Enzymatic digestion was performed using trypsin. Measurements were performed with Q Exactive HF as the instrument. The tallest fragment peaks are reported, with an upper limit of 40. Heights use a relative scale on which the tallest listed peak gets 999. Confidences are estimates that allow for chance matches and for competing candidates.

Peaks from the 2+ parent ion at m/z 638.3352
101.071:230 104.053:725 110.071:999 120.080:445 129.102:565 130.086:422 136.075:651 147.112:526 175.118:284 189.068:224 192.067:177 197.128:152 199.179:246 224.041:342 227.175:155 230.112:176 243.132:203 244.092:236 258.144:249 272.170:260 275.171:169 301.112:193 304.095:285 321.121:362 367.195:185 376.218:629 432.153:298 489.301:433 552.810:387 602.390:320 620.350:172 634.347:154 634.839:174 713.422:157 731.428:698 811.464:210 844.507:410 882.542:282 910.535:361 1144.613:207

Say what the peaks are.
Imm-M 104.053, y_6 731.428, y_3 376.218, y_1-H2O 129.102, y_1 147.112, y_4 489.301, y_1-NH3 130.086, y_7 844.507, y_5 602.390, b_4 432.153, b_3 304.095, y_2-NH3 258.144, internal II-CO 199.179, internal DQ 244.092, Imm-Q 101.071, b_2 189.068, y_10 1144.613, internal IE 243.132, internal GDQ 301.112, internal TQ 230.112, y_2 275.171, y_6-H2O 713.422, internal II 227.175

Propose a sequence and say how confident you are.
MGDQIEIITQK (99%)

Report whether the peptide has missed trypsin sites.
None present.